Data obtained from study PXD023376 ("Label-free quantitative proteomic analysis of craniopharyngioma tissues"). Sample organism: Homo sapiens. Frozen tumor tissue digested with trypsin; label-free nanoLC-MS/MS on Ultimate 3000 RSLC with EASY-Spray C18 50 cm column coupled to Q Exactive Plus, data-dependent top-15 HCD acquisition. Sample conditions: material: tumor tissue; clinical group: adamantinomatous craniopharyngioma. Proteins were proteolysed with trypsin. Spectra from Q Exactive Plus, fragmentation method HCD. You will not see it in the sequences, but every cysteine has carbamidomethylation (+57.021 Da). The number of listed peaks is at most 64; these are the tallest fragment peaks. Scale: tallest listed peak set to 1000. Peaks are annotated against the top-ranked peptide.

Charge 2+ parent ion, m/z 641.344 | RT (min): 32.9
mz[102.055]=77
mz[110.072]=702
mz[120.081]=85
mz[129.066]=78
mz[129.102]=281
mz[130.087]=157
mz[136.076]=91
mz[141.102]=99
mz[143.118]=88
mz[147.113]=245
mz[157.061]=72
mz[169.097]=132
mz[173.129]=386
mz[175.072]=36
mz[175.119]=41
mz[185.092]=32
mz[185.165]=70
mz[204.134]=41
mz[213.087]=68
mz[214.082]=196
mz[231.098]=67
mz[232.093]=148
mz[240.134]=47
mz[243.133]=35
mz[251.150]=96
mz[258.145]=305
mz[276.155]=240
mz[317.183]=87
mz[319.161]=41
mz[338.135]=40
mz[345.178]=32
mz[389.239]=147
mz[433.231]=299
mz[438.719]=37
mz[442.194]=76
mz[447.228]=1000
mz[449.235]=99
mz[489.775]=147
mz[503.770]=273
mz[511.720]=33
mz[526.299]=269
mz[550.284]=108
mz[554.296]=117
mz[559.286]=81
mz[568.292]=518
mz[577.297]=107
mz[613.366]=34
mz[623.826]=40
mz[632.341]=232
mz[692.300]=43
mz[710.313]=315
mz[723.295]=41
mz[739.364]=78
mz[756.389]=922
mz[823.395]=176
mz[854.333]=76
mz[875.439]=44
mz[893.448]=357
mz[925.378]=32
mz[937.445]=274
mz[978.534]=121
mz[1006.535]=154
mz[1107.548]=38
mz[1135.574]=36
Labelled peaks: y1 +K 147.11 | y2 +E 276.16 | y3 +L 389.24 | y4 +H 526.30 | b6 756.39 | b7 +H 893.45 | b7²⁺ 447.23 | b8 +L 1006.54 | b8²⁺ 503.77 | b9 +E 1135.57 | b9²⁺ 568.29 | y1-H2O 129.10 | y1-NH3 130.09 | y2-H2O 258.15 | y8-H2O 978.53 | b6-NH3 739.36 | b7-H2O 875.44 | b7-NH3²⁺ 438.72 | b9-H2O²⁺ 559.29 | prec-H2O²⁺ 632.34 | int(EL) 243.13 | int(HL) 251.15 | Imm-E 102.06 | Imm-H 110.07
Peptide candidates:
* REELLDHLEK (90%)
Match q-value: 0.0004; Protein's organism: Homo sapiens